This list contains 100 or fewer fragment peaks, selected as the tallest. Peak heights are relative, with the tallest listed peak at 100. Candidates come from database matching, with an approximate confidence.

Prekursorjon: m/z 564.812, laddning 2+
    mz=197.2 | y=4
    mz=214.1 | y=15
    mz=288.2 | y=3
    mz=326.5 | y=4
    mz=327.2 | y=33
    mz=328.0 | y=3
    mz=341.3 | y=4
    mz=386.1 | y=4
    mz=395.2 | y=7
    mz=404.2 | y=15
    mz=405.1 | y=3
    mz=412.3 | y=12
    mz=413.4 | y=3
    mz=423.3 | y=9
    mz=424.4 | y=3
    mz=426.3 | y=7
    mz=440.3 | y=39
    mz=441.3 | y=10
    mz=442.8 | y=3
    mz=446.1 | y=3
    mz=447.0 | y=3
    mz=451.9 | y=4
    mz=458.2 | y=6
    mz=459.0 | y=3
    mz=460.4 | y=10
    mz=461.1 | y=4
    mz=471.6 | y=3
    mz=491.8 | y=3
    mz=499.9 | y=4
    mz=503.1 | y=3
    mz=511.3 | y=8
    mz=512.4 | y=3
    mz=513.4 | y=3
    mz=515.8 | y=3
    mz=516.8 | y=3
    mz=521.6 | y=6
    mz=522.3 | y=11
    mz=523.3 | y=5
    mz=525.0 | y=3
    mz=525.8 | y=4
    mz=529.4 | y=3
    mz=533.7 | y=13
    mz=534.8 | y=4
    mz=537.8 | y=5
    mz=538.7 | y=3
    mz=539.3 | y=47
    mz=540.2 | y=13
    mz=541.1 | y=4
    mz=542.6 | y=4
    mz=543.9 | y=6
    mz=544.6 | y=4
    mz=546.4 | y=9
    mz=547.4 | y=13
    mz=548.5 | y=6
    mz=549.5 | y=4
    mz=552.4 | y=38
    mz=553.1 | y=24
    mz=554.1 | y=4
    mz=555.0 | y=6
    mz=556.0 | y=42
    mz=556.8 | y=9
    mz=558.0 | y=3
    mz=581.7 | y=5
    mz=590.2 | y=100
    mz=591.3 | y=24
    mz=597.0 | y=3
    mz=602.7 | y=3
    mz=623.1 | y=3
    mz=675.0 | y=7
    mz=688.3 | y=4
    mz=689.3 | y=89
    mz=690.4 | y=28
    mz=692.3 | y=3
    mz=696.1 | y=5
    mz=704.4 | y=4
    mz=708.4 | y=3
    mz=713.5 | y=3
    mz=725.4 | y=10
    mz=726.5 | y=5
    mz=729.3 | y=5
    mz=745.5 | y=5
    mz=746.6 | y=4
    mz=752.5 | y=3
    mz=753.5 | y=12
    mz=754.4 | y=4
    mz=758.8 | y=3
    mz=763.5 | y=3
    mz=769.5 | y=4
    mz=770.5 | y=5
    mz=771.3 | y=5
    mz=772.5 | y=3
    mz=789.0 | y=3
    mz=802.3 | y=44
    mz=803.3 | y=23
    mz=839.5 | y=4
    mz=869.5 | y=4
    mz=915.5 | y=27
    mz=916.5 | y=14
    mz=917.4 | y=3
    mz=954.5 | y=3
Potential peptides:
#1 VNLLVWNDR, 99%
Mods: none
Formula: C51H81N15O14
Calculated mass: 1127.6087 Da
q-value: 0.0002
Source protein: Phospholipase D (KP509_08G072300, A0A8T2UDP2)
Protein's organism: Ceratopteris richardii
Peak identities: 214.1 is b2, 327.2 is b3, 386.1 is y3-H2O, 404.2 is y3, 405.1 is y3+i, 423.3 is b4-NH3, 424.4 is b4-NH3+i, 440.3 is b4, 441.3 is b4+i, 522.3 is b5-NH3, 523.3 is b5-NH3+i, 539.3 is b5, 540.2 is b5+i, 556.0 is precursor-H2O²⁺, 590.2 is y4, 591.3 is y4+i, 689.3 is y5, 690.4 is y5+i, 708.4 is b6-NH3, 725.4 is b6, 726.5 is b6+i, 802.3 is y6, 803.3 is y6+i, 839.5 is b7, 915.5 is y7, 916.5 is y7+i, 954.5 is b8

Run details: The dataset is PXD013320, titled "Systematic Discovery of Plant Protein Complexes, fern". The specimen is from Ceratopteris richardii. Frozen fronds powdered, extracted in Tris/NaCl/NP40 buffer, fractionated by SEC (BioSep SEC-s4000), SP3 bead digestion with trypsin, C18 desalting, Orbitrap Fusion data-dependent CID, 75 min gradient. Experimental condition: run type: fraction series; material: frond extract; extract: native extract, size exclusion chromatography. Proteins were cut into peptides with trypsin. Instrument | Orbitrap Fusion. Fragment tolerance: 0.5 m/z.